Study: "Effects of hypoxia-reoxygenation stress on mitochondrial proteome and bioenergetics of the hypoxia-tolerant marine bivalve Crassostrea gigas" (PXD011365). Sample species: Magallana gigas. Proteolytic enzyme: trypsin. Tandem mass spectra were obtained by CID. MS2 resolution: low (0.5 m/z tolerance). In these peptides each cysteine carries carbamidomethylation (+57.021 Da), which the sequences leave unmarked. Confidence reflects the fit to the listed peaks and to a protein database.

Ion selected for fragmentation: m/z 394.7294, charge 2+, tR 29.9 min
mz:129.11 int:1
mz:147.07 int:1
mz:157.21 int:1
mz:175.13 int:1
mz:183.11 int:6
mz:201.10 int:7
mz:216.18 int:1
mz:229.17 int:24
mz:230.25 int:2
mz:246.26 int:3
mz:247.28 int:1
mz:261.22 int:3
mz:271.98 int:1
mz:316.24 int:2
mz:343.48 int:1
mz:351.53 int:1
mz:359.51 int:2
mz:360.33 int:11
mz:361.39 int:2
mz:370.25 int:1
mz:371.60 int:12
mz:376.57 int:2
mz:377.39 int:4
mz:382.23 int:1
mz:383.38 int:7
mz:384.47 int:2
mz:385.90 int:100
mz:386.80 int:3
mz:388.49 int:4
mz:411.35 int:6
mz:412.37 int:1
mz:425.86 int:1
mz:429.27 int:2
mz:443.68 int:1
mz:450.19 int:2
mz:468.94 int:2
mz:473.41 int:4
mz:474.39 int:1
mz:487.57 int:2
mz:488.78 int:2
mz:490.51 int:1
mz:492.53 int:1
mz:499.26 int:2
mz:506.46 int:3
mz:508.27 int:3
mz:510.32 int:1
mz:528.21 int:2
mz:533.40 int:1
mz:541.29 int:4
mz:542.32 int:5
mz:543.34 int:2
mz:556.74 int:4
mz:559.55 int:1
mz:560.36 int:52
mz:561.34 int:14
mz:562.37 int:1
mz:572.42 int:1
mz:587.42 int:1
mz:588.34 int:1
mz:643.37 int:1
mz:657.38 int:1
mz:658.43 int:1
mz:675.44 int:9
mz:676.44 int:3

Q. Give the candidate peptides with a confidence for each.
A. LDSIVNK (very high, 99%)

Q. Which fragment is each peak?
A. 201.10 (a2); 229.17 (b2); 261.22 (y2); 316.24 (b3); 360.33 (y3); 361.39 (y3 isotope); 385.90 (precursor-H2O++); 411.35 (b4-H2O); 412.37 (b4-H2O isotope); 473.41 (y4); 474.39 (y4 isotope); 542.32 (y5-H2O); 560.36 (y5); 561.34 (y5 isotope); 675.44 (y6); 676.44 (y6 isotope)